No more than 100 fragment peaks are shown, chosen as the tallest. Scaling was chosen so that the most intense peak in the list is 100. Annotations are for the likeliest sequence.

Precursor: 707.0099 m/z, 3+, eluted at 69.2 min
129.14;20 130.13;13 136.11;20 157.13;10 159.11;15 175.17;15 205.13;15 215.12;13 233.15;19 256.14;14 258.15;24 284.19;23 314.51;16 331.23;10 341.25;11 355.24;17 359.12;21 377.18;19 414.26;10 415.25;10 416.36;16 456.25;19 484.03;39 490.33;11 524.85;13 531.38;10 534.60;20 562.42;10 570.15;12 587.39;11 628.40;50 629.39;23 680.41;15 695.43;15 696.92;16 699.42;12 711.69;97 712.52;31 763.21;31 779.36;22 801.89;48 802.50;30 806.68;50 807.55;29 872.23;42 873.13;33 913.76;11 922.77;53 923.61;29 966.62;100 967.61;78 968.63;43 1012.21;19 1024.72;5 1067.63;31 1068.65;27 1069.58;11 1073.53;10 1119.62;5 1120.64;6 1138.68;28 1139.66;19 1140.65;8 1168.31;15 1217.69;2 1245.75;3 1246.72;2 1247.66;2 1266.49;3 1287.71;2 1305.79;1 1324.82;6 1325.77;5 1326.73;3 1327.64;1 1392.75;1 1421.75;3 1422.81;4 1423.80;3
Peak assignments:
ion	m/z
y(1)-H2O+	157.13
Imm-W	159.11
y(1)+	175.17
b(3)-H2O+	258.15
b(4)-H2O+	359.12
b(4)+	377.18
y(3)+	416.36
y(8)++	484.03
b(5)-H2O+	490.33
y(4)+	531.38
y(9)++	534.60
y(10)++	570.15
y(5)+	628.40
y(5)+ iso1	629.39
y(12)++	711.69
y(13)++	763.21
y(14)++	806.68
y(15)++	872.23
y(16)++	922.77
y(8)+	966.62
y(8)+ iso1	967.61
y(9)+	1067.63
y(9)+ iso1	1068.65
y(10)-H2O+	1120.64
y(10)+	1138.68
y(10)+ iso1	1139.66
y(11)+	1324.82
y(11)+ iso1	1325.77
y(12)+	1421.75
First choice: GSMTMSCPWATPQLPDKLR
Confidence in the match: confident, 99%
Runners-up: n/a
Modifications: none | Formula: C91H147N25O27S3 | Calculated mass: 2118.0060 Da | Mass error: +0.9 ppm | Matched intensity: 55% | Backbone bonds with an ion: 13 of 18 | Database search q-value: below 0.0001 | From protein: Monofunctional C1-tetrahydrofolate synthase, mitochondrial (Mthfd1l, Q3V3R1) | Position in protein: 243-261 | Stretches of unproven order: G1-M3, P12-L14, K17-L18

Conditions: Species sampled: Mus musculus. Recorded for this sample: strain: TX1072 female embryonic stem cell line or derived clone; material: embryonic stem cell nuclear extract; extract: anti-FLAG immunoprecipitation, on-bead digest. Enzyme used for proteolysis: trypsin. How were the spectra acquired? On Orbitrap Fusion, using HCD. MS2 resolution: low (0.5 m/z tolerance).